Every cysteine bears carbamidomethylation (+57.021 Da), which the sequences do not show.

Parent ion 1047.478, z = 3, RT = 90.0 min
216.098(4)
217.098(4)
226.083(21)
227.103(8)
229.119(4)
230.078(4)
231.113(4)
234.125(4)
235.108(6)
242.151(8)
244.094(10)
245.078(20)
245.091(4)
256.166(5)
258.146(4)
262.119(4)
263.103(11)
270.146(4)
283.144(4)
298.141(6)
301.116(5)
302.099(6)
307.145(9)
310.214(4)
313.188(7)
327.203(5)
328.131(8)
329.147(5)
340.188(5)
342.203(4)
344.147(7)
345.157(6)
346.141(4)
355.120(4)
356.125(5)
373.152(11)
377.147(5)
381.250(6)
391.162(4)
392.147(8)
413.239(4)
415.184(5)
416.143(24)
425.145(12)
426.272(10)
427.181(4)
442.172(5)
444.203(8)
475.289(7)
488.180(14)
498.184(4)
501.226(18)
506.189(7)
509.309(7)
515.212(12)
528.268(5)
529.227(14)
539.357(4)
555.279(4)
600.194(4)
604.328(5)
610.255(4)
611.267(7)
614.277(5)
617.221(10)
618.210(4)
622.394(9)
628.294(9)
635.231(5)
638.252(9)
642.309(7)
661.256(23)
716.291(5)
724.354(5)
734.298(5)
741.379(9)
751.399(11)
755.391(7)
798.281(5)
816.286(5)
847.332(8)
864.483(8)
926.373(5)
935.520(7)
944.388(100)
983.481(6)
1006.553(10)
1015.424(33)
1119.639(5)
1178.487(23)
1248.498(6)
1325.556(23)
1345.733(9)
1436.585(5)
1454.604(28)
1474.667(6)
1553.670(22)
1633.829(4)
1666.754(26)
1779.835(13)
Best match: ENFDEVVNDADIILVEFYAPWCGHCK
Confidence: secure
Mods: only the fixed ones; Calculated mass: 3139.4056 Da; Intensity explained: 67%; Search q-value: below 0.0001; Organism: Homo sapiens; Precursor neutral mass: 3139.412 Da
Identified fragments: 216.098 -> a2; 226.083 -> b2-H2O; 229.119 -> internal EV; 230.078 -> internal ND; 234.125 -> internal NF-CO; 235.108 -> internal YA; 244.094 -> b2; 245.078 -> internal DE; 262.119 -> internal NF; 263.103 -> internal FD; 301.116 -> internal NDA; 302.099 -> internal DAD; 307.145 -> y2; 313.188 -> internal VVN; 329.147 -> internal VND; 342.203 -> internal DII; 344.147 -> internal DEV; 355.120 -> internal CGH; 373.152 -> b3-H2O; 377.147 -> internal NFD; 391.162 -> b3; 392.147 -> internal FDE; 413.239 -> internal ADII; 415.184 -> internal DADI; 416.143 -> internal NDAD; 427.181 -> y3-NH3; 444.203 -> y3; 488.180 -> b4-H2O; 501.226 -> y4; 506.189 -> b4; 515.212 -> internal APWC; 617.221 -> b5-H2O; 618.210 -> b5-NH3; 635.231 -> b5; 638.252 -> internal PWCGH; 661.256 -> y5; 716.291 -> b6-H2O; 734.298 -> b6; 798.281 -> internal PWCGHC; 847.332 -> y6; 944.388 -> y7; 1015.424 -> y8; 1178.487 -> y9; 1248.498 -> b11; 1325.556 -> y10; 1436.585 -> y11-H2O; 1454.604 -> y11; 1474.667 -> b13; 1553.670 -> y12; 1666.754 -> y13; 1779.835 -> y14

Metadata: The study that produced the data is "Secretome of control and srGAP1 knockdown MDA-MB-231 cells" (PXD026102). The sample material stems from Homo sapiens. Sample details: strain: MDA-MB-231; material: conditioned medium (secretome); health: breast cancer; time: 48 h conditioning. Enzyme: trypsin. Instrument for these spectra: Q Exactive HF.